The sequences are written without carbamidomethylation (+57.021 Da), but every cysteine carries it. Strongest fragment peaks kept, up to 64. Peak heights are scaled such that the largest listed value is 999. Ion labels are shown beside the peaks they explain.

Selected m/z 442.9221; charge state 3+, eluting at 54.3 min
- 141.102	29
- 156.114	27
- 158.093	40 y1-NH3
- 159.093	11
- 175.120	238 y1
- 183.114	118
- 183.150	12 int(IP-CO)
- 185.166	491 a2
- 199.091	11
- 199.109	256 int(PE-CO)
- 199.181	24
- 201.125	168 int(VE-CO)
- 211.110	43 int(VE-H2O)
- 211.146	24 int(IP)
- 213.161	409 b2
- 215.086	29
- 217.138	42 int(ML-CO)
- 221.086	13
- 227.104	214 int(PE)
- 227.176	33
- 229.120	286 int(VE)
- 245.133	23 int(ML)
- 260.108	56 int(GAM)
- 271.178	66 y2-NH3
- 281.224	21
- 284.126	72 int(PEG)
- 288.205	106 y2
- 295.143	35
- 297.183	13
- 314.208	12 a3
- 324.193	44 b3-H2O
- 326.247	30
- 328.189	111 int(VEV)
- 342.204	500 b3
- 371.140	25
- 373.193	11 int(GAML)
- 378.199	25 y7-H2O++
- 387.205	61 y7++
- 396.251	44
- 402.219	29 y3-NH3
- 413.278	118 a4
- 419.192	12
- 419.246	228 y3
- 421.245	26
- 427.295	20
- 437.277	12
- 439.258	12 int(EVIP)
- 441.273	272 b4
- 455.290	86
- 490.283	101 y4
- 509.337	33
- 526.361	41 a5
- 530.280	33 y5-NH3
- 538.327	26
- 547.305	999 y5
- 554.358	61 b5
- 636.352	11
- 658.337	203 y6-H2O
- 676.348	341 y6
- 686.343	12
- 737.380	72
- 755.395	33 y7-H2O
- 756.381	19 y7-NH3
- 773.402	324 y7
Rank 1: LVEVIPEGAMLR - 99%
Modified residues: none | Precursor mass error: +5.1 ppm | Cleavages seen: 10 of 11 | From protein: Threonylcarbamoyladenosine tRNA methylthiotransferase (CDKAL1, Q5VV42) | Residues: 278-289 | Taxon: Homo sapiens

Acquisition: The sample under study is from Homo sapiens. Digested with trypsin. How were the ions fragmented? By HCD.